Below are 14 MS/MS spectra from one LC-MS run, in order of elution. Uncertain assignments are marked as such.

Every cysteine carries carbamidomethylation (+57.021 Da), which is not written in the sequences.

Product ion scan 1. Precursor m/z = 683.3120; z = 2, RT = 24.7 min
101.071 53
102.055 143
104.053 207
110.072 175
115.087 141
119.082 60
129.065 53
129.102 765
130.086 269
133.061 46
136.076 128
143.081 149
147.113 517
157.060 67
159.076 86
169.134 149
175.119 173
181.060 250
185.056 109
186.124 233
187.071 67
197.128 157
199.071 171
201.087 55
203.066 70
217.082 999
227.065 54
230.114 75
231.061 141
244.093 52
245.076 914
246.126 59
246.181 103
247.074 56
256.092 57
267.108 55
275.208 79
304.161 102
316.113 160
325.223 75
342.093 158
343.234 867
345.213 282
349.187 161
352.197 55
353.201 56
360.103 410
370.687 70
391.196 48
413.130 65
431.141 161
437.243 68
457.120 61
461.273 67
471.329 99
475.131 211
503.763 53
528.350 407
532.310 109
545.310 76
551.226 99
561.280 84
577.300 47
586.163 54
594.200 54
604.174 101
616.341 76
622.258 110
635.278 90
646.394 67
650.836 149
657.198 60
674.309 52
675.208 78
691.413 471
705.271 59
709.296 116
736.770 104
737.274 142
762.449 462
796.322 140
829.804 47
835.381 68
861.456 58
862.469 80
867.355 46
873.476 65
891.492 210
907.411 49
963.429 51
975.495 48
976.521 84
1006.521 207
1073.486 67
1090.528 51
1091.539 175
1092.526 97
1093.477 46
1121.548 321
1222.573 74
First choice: DEDDEAYGKPVK (99%)
Share of listed intensity explained: 64%
Species: Homo sapiens
Fragment assignments:
a2 217.082
b2 245.076
y3 343.234
y1-H2O 129.102
y1 147.113
y6 691.413
y7 762.449
b3 360.103
y5 528.350
y10 1121.548
y1-NH3 130.086
int(GK) 186.124
b4 475.131
y8 891.492
y9 1006.521
int(YGK) 349.187
int(DDEA) 431.141
int(DEA) 316.113
b3-H2O 342.093
int(PV) 197.128
int(PV-CO) 169.134
imm. E 102.055
int(DD) 231.061
imm. Y 136.076
y2 246.181
b5 604.174
y4 471.329
y10^2 561.280
b6 675.208
y3-H2O 325.223
int(DD-CO) 203.066
y8-H2O^2 437.243
y8-H2O 873.476
b4-H2O 457.120
b6-H2O 657.198
int(EA) 201.087
b5-H2O 586.163
b2-H2O 227.065
y9^2 503.763
prec-H2O^2 674.309

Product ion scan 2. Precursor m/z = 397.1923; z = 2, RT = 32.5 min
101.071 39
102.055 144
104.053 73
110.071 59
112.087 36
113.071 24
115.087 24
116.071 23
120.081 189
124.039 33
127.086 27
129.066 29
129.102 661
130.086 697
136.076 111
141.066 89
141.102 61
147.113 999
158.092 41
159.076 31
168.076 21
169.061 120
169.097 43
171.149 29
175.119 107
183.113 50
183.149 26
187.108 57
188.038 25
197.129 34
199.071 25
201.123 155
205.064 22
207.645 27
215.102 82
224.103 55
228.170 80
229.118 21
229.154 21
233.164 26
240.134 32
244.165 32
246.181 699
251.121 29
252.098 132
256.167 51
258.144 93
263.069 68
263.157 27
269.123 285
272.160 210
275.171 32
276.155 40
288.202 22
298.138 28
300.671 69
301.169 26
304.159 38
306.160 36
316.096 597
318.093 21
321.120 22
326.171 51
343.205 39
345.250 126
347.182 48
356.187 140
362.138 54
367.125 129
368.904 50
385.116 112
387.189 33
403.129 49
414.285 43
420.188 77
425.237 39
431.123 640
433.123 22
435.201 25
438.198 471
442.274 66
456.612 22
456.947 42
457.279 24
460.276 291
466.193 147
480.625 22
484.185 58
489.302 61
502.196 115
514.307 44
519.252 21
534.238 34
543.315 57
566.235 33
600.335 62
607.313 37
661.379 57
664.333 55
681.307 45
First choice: EGM(ox)DVVK (99%)
Share of listed intensity explained: 57%
Species: Homo sapiens
Fragment assignments:
y1 147.113
y2 246.181
y1-NH3 130.086
y1-H2O 129.102
b4-H2O 431.123
b3-H2O 316.096
y4 460.276
y5-CH4SO^2 272.160
a1 102.055
y3 345.250
b2-H2O 169.061
int(DV) 215.102
y2-H2O 228.170
imm. M 104.053
int(M(ox)D) 263.069
y6-CH4SO 600.335
int(DV-CO) 187.108
y5-CH4SO 543.315
y6 664.333
int(M(ox)DV) 362.138
y5^2 304.159
y5 607.313
a2 159.076
int(GM(ox)) 205.064
y2-NH3 229.154

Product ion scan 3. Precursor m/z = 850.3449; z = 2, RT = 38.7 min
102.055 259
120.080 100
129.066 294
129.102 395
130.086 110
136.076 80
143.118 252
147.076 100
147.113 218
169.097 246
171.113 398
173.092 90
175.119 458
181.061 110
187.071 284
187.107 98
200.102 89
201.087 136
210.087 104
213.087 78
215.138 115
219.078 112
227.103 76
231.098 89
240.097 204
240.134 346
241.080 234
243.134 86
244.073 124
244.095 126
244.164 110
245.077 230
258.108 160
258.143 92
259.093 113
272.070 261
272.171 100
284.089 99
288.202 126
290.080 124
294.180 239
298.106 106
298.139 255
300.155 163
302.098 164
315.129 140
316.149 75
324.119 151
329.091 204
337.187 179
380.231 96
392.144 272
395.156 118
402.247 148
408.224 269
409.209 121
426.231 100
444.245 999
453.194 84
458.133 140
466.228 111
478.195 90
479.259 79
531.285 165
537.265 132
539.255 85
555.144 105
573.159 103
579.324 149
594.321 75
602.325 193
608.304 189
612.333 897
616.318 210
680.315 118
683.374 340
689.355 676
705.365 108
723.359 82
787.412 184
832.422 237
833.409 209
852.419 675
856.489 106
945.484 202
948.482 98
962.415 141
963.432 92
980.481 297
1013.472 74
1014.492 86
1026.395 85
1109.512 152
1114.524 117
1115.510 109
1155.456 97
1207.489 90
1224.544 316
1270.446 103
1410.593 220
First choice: ECGEDEQYSAENLR (99%)
Share of listed intensity explained: 27%
Species: Homo sapiens
Fragment assignments:
y6 689.355
y7 852.419
y1 175.119
y10 1224.544
y8 980.481
b2-H2O 272.070
a1 102.055
y12 1410.593
b3-H2O 329.091
y5 602.325
y4 531.285
int(GED) 302.098
y9 1109.512
y3 402.247
b4-H2O 458.133
int(AEN) 315.129
y2 288.202
b2 290.080
b5-H2O 573.159
int(GED-H2O) 284.089
imm. Y 136.076

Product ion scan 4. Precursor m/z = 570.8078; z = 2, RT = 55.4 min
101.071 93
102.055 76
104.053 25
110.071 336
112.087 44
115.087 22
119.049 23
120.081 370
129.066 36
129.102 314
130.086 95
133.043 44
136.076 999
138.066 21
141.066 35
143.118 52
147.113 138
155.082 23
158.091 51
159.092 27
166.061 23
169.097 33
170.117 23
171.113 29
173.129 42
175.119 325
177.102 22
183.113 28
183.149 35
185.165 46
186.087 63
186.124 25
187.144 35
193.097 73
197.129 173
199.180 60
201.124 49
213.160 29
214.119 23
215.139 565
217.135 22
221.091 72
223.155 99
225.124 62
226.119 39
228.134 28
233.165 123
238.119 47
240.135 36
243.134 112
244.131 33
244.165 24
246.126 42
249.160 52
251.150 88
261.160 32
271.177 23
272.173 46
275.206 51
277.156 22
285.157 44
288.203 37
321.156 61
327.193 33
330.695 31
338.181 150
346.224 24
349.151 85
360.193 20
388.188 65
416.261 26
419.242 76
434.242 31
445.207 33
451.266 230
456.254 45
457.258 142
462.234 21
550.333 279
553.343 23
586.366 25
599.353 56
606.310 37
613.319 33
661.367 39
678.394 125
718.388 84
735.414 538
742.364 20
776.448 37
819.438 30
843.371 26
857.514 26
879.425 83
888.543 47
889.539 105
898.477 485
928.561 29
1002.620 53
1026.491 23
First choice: ELYGQVLYR (99%)
Share of listed intensity explained: 56%
Species: Homo sapiens
Fragment assignments:
imm. Y 136.076
a2 215.139
y6 735.414
y7 898.477
y1 175.119
y4 550.333
y3 451.266
y2 338.181
y5 678.394
b2 243.134
imm. Q 101.071
int(YGQ) 349.151
y6-NH3 718.388
a1 102.055
int(YG-CO) 193.097
int(YG) 221.091
b3-H2O 388.188
int(GQ) 186.087
b2-H2O 225.124
y2-NH3 321.156
int(LY-CO) 249.160
y1-NH3 158.091
int(VL-CO) 185.165
imm. R-NH3 112.087
int(GQV) 285.157
y5-NH3 661.367
b4-H2O 445.207
y3-NH3 434.242
int(VL) 213.160
int(QV) 228.134
int(LY) 277.156
int(LYGQ) 462.234

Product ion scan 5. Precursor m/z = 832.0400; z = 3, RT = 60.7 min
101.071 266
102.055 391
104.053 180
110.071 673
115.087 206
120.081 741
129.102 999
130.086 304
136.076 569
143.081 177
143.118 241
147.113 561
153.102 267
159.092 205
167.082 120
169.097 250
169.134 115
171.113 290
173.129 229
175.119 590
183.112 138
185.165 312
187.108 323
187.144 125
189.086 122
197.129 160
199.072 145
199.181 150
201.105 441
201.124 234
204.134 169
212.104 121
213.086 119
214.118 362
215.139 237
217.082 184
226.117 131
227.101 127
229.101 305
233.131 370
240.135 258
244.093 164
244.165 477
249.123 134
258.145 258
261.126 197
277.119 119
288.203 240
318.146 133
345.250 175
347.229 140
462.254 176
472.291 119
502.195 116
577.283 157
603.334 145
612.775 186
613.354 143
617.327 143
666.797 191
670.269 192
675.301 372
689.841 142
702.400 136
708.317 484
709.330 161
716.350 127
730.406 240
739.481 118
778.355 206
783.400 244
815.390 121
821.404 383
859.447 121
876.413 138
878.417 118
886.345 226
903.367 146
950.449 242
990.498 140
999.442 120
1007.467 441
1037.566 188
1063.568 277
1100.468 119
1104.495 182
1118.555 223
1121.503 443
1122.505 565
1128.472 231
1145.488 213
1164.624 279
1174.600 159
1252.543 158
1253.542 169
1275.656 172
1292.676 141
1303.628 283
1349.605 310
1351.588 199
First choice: QDGEKESELEPMNGEIMDDSLK (99%)
Share of listed intensity explained: 35%
Species: Homo sapiens
Fragment assignments:
y1-H2O 129.102
y10 iso1 1122.505
y1 147.113
y6 708.317
y10 1121.503
y9 1007.467
imm. E 102.055
y7 821.404
y12^2 675.301
y12 1349.605
y1-NH3 130.086
a1 101.071
y8 950.449
b10-NH3 1128.472
b8-NH3 886.345
b10 1145.488
b6-NH3 670.269
y12-NH3^2 666.797
b11-H2O^2 612.775
y10-NH3 1104.495
imm. M 104.053
y4 462.254
y11 iso1 1253.542
b2 244.093
y11 1252.543
y5 577.283
b8 903.367
y3 347.229
b9-NH3 999.442

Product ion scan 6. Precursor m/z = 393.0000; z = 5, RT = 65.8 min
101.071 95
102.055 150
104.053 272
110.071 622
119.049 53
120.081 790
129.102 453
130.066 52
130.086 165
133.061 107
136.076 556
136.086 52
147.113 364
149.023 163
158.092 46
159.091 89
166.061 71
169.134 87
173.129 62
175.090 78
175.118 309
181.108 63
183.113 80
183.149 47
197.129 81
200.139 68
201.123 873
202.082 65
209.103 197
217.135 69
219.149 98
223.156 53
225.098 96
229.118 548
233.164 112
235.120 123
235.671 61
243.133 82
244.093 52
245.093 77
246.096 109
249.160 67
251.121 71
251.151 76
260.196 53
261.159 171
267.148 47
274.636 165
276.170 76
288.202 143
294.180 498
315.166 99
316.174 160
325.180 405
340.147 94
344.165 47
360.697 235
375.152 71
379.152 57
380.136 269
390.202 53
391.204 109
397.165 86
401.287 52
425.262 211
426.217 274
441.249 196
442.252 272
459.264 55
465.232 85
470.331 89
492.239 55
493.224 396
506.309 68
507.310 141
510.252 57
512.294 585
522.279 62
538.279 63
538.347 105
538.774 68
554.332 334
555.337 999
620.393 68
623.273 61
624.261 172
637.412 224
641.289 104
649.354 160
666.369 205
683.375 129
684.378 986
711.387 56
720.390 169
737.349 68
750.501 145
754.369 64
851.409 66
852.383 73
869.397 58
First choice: QMHLMIDQLMAHSHLR (99%)
Share of listed intensity explained: 30%
Species: Homo sapiens
Fragment assignments:
imm. H 110.071
y4 512.294
y5^2 325.180
b4-NH3 493.224
y1 175.118
y7^2 426.217
imm. M 104.053
b3-NH3 380.136
y6^2 360.697
y3 425.262
b5-NH3 624.261
y6 720.390
y5 649.354
y5-H2O^2 316.174
y2 288.202
b5 641.289
a1 101.071
b3 397.165
b7-NH3 852.383
b6-NH3 737.349
b6 754.369
y9-NH3^2 538.279
y13^3 522.279
b5-H2O 623.273
b7 869.397
b3-H2O 379.152
b4 510.252
b4-H2O 492.239
y1-NH3 158.092
Looks chimeric with: ISNLIVLHLR (3+, m/z 393.25): b2 201.123, b3 315.166, y4 538.347, y5 637.412, y6 750.501

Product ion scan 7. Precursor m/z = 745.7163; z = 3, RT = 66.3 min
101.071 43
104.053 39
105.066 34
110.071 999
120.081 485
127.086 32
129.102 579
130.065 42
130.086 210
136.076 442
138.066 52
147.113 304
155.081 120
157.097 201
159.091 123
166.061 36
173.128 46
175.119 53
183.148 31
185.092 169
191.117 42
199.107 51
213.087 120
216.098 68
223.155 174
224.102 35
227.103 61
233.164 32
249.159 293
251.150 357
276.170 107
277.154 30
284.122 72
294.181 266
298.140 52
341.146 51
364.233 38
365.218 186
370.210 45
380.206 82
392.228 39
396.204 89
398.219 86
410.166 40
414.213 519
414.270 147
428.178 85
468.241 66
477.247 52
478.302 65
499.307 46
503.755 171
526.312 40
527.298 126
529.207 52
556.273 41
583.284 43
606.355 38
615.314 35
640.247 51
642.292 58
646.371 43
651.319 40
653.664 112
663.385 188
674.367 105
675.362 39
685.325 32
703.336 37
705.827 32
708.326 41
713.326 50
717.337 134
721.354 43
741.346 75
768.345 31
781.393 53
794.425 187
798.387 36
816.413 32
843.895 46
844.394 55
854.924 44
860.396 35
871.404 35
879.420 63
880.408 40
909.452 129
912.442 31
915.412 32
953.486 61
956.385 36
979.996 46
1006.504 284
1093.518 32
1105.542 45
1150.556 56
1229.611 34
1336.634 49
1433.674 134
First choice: YLHLFKPGEGSPDMGGAIAFK (99%)
Share of listed intensity explained: 79%
Species: Homo sapiens
Fragment assignments:
imm. H 110.071
y1-H2O 129.102
b3 414.213
imm. F 120.081
imm. Y 136.076
int(LH) 251.150
y1 147.113
a2 249.159
y10 1006.504
y2 294.181
y1-NH3 130.086
int(SP-CO) 157.097
y7 663.385
y8 794.425
y3 365.218
int(LH-CO) 223.155
y10^2 503.755
int(SP) 185.092
y15^2 717.337
y15 1433.674
y9 909.452
b4 527.298
int(PG) 155.081
int(PD) 213.087
y19^3 653.664
y2-H2O 276.170
b5 674.367
b3-H2O 396.204
int(HLF) 398.219
int(PGEGS) 428.178
int(PGE) 284.122
y4 478.302
b17^2 879.420
y12 1150.556
b16^2 iso1 844.394
y16^2 781.393
int(PDMGGA) 529.207
int(PGEG) 341.146
y14 1336.634
b16^2 843.895
y19^2 979.996
y17^2 854.924
a5 646.371
b13^2 721.354
y15-H2O^2 708.326
int(HLFK) 526.312
imm. M 104.053
y6 606.355
int(LHL) 364.233
b11^2 615.314
y11 1093.518
int(PG-CO) 127.086
b2 277.154

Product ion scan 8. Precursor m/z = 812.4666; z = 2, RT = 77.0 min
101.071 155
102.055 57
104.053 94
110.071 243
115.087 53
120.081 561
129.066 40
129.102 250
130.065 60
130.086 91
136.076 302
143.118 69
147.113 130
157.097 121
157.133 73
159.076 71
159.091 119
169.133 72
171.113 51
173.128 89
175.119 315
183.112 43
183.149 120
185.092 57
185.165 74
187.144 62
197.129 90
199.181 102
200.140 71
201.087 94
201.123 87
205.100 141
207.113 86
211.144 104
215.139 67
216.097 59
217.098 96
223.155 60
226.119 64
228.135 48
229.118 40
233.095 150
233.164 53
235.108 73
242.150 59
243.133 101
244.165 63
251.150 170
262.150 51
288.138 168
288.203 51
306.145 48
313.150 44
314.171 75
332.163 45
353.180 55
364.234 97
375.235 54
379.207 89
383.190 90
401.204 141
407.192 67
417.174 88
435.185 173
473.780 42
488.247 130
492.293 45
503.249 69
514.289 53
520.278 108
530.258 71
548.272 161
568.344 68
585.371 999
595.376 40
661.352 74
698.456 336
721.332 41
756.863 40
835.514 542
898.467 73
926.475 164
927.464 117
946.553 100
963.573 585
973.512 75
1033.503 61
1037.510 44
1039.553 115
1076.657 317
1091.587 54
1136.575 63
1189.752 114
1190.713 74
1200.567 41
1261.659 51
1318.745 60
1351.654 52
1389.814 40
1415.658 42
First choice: FSAELIQHIPLSLR (99%)
Share of listed intensity explained: 65%
Species: Homo sapiens
Fragment assignments:
y5 585.371
y8 963.573
imm. F 120.081
y7 835.514
y6 698.456
y9 1076.657
y1 175.119
imm. H 110.071
b4 435.185
int(HI) 251.150
b3-H2O 288.138
b8 926.475
b5 548.272
imm. Q 101.071
int(SAEL) 401.204
int(IP-CO) 183.149
b9 1039.553
y10 1189.752
b9^2 520.278
int(IP) 211.144
int(EL) 243.133
y8-NH3 946.553
b2-H2O 217.098
int(AE) 201.087
int(LS-CO) 173.128
int(IQH) 379.207
b4-H2O 417.174
int(LS) 201.123
a2 207.113
int(AEL) 314.171
b6 661.352
b2 235.108
int(SA) 159.076
b5-H2O 530.258
y5-NH3 568.344
int(EL-CO) 215.139
a4 407.192
int(HI-CO) 223.155
int(IQ) 242.150
imm. E 102.055
y3 375.235
y2 288.203
b3 306.145
int(LIQH) 492.293
int(LS-H2O) 183.112
y8-NH3^2 473.780
y12 1389.814
y10^2 595.376

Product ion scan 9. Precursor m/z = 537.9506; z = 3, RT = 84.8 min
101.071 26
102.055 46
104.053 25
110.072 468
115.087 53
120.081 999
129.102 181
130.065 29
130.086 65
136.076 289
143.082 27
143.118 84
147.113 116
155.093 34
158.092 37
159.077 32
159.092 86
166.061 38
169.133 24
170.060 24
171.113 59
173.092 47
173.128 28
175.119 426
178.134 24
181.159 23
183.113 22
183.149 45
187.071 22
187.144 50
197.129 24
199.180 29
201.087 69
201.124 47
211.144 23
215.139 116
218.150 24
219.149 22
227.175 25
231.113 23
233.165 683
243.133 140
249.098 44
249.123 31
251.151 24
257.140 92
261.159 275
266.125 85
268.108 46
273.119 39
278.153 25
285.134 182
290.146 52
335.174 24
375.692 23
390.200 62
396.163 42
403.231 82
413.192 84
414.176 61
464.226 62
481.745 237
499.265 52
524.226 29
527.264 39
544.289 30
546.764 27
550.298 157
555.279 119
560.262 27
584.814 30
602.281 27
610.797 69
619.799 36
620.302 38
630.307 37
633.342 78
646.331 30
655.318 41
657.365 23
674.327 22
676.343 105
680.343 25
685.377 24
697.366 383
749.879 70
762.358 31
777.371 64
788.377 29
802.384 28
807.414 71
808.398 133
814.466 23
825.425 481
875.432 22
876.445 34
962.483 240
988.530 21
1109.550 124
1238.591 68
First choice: IFLEFHQFFLDR (99%)
Share of listed intensity explained: 71%
Species: Homo sapiens
Fragment assignments:
imm. F 120.081
a2 233.165
y6 825.425
imm. H 110.072
y1 175.119
y5 697.366
b2 261.159
y7 962.483
y7^2 481.745
int(FH) 285.134
y4 550.298
int(LE) 243.133
y6-NH3 808.398
y8 1109.550
y8^2 555.279
int(LE-CO) 215.139
y10^2 676.343
int(FH-CO) 257.140
int(HQ) 266.125
int(FHQ) 413.192
y3 403.231
y6-H2O 807.414
y11^2 749.879
y9-H2O^2 610.797
y9 1238.591
int(FLE) 390.200
int(EFH) 414.176
y2 290.146
imm. E 102.055
int(EFH-H2O) 396.163
int(LEFH) 527.264
y2-NH3 273.119
y9^2 iso1 620.302
y1-NH3 158.092
y9^2 619.799
int(FHQF) 560.262
y8-NH3^2 546.764
imm. Q 101.071
y5-NH3 680.343

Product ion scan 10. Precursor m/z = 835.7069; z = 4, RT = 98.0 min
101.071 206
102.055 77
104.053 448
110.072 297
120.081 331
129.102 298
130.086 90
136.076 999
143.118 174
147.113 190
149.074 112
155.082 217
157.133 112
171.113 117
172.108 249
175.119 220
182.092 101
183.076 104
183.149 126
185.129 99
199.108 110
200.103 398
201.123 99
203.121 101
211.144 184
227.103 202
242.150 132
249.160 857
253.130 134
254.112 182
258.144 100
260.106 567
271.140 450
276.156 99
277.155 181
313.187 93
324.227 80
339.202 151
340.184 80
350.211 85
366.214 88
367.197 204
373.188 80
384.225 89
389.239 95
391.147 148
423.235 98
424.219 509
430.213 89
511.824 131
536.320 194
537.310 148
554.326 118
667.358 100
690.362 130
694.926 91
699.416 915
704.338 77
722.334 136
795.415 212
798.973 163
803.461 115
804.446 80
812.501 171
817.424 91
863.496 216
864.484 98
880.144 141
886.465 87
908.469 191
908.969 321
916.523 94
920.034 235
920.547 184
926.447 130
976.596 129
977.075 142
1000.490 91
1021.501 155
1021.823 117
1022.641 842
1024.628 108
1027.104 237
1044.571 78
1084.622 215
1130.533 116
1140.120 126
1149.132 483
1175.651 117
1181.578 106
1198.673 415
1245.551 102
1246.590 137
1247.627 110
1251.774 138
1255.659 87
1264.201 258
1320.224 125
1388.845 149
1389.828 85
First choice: QAALGIMQMVEDTLIEHAHTKPLLPSQLVR (99%)
Share of listed intensity explained: 60%
Species: Homo sapiens
Fragment assignments:
y6 699.416
y9 1022.641
int(MQ) 260.106
b5-NH3 424.219
y20^2 1149.132
b3 271.140
imm. M 104.053
y21^2 1198.673
b2 200.103
imm. H 110.072
y22^2 1264.201
a2 172.108
y18^2 1027.104
y16^2 920.034
y1 175.119
y15^2 863.496
y19^2 1084.622
b8-H2O 795.415
a1 101.071
b4-NH3 367.197
b6-H2O 536.320
int(PL) 211.144
b3-NH3 254.112
int(LG-CO) 143.118
y7 812.501
y14^2 798.973
y12 1388.845
int(MQM) 391.147
b6-NH3 537.310
y11 1251.774
b3-H2O 253.130
int(QL) 242.150
y9^2 511.824
b9-H2O 926.447
y20-H2O^2 1140.120
int(PL-CO) 183.149
b6 554.326
int(LG) 171.113
int(AL-CO) 157.133
b2-NH3 183.076
b2-H2O 182.092
b7-H2O 667.358
int(AL) 185.129
b5-H2O 423.235
int(AALG) 313.187
y12^2 694.926
int(GIMQ) 430.213
b4 384.225
b4-H2O 366.214
b23-H2O^2 1255.659
y6^2 350.211
int(PLL) 324.227
int(IMQ) 373.188
imm. E 102.055

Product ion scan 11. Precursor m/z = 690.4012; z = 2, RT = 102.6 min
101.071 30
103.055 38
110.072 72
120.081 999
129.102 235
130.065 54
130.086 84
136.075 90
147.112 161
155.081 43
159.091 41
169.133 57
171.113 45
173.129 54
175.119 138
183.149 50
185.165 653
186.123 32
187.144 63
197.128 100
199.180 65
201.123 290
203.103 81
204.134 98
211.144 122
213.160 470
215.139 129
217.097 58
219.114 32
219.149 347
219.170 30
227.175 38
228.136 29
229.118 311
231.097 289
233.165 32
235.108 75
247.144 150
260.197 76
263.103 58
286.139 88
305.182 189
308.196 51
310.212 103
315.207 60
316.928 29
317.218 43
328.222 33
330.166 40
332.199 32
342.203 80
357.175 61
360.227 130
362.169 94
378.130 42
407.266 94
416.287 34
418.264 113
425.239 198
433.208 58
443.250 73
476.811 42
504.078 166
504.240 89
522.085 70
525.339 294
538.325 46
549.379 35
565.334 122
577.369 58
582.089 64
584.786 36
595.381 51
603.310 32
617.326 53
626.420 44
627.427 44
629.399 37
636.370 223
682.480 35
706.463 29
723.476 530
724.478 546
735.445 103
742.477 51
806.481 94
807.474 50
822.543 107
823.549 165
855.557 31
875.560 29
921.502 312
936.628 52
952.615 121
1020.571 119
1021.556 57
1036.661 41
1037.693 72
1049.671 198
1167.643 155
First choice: LVFVDAVAFLTGK (99%)
Share of listed intensity explained: 39%
Species: Homo sapiens
Fragment assignments:
imm. F 120.081
a2 185.165
b2 213.160
y9 921.502
y1-H2O 129.102
y6 636.370
y3 305.182
y1 147.112
y11 1167.643
b3 360.227
y5 565.334
y10 1020.571
y4 418.264
y7 735.445
y2 204.134
int(FVD) 362.169
y8 806.481
int(VDA) 286.139
y1-NH3 130.086
int(DAVA) 357.175
int(FVDA) 433.208
int(AFL) 332.199
y2-H2O 186.123
Looks chimeric with: DLLTLVPPLVGLK (2+, m/z 689.44): b2 229.118, y2 260.197, y3 317.218, b3 342.203, y4 416.287, b4 443.250, y6 626.420, y7 723.476, y8 822.543

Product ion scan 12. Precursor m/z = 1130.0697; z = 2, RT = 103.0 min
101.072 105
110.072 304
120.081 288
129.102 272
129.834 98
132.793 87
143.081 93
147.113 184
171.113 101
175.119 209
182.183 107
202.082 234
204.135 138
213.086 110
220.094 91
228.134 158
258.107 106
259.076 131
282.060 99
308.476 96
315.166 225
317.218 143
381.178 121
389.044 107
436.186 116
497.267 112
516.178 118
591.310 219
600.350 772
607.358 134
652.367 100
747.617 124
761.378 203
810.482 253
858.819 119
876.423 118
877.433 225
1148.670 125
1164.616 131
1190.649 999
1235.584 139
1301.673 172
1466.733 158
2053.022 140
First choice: SNLMM(ox)SLFEPGPEPLPWLGK (55%); alternatively SNLM(ox)MSLFEPGPEPLPWLGK (35%)
The site of the modification is ambiguous.
Species: Homo sapiens
Fragment assignments under the best match:
y11 1190.649
y5 600.350
imm. F 120.081
y1-H2O 129.102
y7 810.482
b2 202.082
b3 315.166
int(PGPEPL) 591.310
y1 147.113
int(NL) 228.134
y3 317.218
y2 204.135
int(PLPWL) 607.358
int(EPGP) 381.178
b8-CH4SO 876.423
int(LG) 171.113

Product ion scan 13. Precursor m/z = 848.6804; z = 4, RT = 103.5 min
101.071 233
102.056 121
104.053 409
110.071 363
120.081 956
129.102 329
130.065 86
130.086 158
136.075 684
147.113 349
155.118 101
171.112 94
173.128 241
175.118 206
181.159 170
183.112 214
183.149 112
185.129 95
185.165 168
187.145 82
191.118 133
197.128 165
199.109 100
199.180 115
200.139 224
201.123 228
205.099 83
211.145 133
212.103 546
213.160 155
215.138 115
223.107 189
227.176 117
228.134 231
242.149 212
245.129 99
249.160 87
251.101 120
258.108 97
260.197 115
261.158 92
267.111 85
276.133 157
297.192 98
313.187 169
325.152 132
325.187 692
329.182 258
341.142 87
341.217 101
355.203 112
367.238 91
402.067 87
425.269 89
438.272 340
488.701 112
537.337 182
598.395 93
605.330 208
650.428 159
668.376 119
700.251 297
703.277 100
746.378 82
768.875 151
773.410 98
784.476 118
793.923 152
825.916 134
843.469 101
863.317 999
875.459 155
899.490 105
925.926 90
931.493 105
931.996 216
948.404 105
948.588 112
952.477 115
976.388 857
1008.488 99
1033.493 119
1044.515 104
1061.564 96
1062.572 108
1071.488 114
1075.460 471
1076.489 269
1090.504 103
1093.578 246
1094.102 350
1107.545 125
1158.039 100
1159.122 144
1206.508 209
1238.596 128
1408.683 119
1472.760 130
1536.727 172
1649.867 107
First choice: SHGSESDYIVMPNILVLGAAVMMENKPM(ox)TLK (90%)
Share of listed intensity explained: 46%
Species: Homo sapiens
Fragment assignments:
b8 863.317
b9 976.388
int(PNI) 325.187
imm. Y 136.075
b10 1075.460
imm. M 104.053
imm. H 110.071
y1 147.113
int(PNIL) 438.272
y1-H2O 129.102
b7 700.251
y20^2 1093.578
y17^2 iso1 931.996
int(LGA) 242.149
b11 1206.508
y5 605.330
int(PNILV) 537.337
int(LGAA) 313.187
y1-NH3 130.086
y14^2 768.875
y21^2 1159.122
y14-CH4SO 1472.760
y10 1238.596
y9 1107.545
imm. E 102.056
y12 1408.683
y2 260.197
b9^2 488.701
y15 1649.867
a9 948.404
y17^2 931.493
int(NIL) 341.217

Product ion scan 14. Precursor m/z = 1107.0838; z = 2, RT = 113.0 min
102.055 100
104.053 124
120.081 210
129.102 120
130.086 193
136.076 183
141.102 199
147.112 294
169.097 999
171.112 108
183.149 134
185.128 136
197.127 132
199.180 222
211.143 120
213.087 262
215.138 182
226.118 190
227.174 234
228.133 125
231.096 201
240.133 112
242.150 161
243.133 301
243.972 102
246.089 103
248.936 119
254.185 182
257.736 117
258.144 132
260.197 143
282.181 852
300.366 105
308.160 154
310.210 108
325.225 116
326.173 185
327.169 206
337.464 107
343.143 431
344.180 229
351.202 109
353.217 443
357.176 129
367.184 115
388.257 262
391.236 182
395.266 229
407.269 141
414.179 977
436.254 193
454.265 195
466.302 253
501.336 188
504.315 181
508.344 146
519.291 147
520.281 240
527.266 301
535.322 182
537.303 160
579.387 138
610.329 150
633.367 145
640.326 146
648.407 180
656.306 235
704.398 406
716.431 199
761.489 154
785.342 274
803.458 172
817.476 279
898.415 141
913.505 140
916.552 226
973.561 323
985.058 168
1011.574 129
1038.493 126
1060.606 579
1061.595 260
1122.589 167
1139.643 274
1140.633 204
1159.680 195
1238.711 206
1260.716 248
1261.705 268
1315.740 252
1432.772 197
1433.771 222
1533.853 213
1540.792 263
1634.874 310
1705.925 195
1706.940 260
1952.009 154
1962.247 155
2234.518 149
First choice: ETLELSGNMVQSYILQFLK (99%)
Share of listed intensity explained: 16%
Species: Homo sapiens
Fragment assignments:
y1 147.112
y9 1139.643
b2-H2O 213.087
b3 344.180
imm. F 120.081
y10 1238.711
b2 231.096
y1-NH3 130.086
b3-H2O 326.173
imm. Y 136.076
y4 535.322
y5 648.407
y6 761.489
y2 260.197
y3 407.269
y8 1011.574
imm. M 104.053
y1-H2O 129.102
a1 102.055

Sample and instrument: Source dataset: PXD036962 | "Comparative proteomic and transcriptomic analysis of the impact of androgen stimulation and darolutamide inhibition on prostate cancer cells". Sampled organism(s): Homo sapiens. Sample details: strain: VCaP; material: prostate cancer cell line. Enzyme used for proteolysis: trypsin. Spectra were recorded on Q Exactive Plus using HCD fragmentation.